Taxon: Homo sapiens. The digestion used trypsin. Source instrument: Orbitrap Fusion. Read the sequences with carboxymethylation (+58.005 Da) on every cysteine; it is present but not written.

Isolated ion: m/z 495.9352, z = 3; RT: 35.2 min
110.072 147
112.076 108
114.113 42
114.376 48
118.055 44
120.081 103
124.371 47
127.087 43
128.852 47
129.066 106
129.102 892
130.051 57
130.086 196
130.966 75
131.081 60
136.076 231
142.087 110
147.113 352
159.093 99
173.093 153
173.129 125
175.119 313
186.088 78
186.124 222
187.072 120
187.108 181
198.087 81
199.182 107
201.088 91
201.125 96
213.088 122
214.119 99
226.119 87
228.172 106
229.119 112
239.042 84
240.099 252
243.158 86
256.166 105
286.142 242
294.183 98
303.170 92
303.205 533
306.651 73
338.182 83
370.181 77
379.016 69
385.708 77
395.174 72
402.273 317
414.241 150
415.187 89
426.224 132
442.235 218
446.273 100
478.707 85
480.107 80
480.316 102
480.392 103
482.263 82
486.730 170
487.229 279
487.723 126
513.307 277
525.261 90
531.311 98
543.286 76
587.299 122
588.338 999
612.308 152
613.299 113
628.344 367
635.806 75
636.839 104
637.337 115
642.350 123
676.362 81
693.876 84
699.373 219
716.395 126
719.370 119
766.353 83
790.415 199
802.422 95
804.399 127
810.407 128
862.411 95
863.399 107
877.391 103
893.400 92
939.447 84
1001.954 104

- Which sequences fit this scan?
  VKDAVEQQGEVK[Formyl]K
Confidence: fairly confident, 90%

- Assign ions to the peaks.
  {"129.102": "y1-H2O", "130.086": "y1-NH3", "147.113": "y1", "228.172": "b2", "286.142": "DAV internal", "303.205": "y2", "385.708": "b7^2", "402.273": "y3", "414.241": "b4", "415.187": "DAVE internal", "442.235": "GEVK[Formyl] internal", "513.307": "b5", "531.311": "y4", "588.338": "y5", "642.350": "b6", "693.876": "y12^2", "699.373": "y6-NH3", "716.395": "y6"}

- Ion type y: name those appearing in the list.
  y1, y2, y3, y4, y5, y6 and y12.

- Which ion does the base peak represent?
  The ion y5 gives the peak at m/z 588.338; it corresponds to the last 5 residues (GEVKK), charge 1+.